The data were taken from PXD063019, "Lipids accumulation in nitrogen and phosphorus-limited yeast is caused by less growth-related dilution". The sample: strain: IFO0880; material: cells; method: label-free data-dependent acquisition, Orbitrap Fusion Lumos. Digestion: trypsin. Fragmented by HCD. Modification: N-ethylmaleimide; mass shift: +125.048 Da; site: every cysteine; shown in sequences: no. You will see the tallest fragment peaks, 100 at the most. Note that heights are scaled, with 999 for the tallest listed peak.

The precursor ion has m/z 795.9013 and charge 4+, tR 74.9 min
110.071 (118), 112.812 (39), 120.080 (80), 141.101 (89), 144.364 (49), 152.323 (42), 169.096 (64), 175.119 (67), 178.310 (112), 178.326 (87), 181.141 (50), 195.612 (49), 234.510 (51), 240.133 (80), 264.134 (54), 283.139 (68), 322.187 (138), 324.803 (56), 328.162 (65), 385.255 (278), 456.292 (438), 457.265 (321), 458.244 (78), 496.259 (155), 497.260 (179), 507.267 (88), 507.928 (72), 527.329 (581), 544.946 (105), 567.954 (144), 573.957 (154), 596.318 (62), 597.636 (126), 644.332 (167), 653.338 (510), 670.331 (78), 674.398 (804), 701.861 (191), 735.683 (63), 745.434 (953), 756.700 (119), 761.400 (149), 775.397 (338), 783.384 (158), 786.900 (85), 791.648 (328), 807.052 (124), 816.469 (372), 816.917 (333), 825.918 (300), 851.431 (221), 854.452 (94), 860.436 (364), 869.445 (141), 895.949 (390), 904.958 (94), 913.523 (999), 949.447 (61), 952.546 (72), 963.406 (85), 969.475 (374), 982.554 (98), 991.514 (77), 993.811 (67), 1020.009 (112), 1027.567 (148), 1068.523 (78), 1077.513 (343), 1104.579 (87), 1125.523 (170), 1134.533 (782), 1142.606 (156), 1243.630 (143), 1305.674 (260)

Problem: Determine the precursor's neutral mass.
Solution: Computed: 3179.576 Da. Method: (m/z − 1.00728) × 4.

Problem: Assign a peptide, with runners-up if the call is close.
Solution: AIHNAYIAHISNPFTSAETDNPAAFAAPIR
Estimated probability: 0.99

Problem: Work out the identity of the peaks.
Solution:
- y1, 175.119
- y3, 385.255
- y4, 456.292
- y5, 527.329
- y6, 674.398
- y7, 745.434
- y8, 816.469
- y9, 913.523
- y9 2+, 457.265
- y10, 1027.567
- y11, 1142.606
- y12, 1243.630
- b3, 322.187
- b5, 507.267
- b6, 670.331
- b8, 854.452
- b9, 991.514
- b9 2+, 496.259
- b10, 1104.579
- b11 2+, 596.318
- b12, 1305.674
- b12 2+, 653.338
- b13 2+, 701.861
- b14 2+, 775.397
- b15 2+, 825.918
- b16 2+, 869.445
- b17 2+, 904.958
- b18 2+, 969.475
- b19 2+, 1020.009
- b20 2+, 1077.513
- b21 2+, 1134.533
- b21 3+, 756.700
- b12-H2O 2+, 644.332
- b15-H2O 2+, 816.917
- b16-H2O 2+, 860.436
- b17-H2O 2+, 895.949
- b20-H2O 2+, 1068.523
- b21-H2O 2+, 1125.523
- p-NH3 4+, 791.648
- internal PA-CO, 141.101
- internal PA, 169.096
- internal PAA, 240.133
- internal NPA, 283.139
- immonium H, 110.071
- immonium F, 120.080